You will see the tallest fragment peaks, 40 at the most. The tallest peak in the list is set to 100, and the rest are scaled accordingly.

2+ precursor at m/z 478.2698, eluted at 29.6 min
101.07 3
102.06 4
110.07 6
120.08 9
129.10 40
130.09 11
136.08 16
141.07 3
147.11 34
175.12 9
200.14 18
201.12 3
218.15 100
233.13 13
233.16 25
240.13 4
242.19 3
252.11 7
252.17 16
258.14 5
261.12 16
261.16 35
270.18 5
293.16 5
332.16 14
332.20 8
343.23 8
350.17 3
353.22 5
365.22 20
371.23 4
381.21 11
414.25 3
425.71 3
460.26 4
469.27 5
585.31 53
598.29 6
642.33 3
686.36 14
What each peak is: nothing assigned
Suggested sequence: unassigned

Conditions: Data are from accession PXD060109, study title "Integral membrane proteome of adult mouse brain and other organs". Source organism: Mus musculus. Experimental condition: genotype: wild type; material: spleen; extract: integral membrane fraction (carbonate-extracted); time: adult. Cleavage enzyme: trypsin.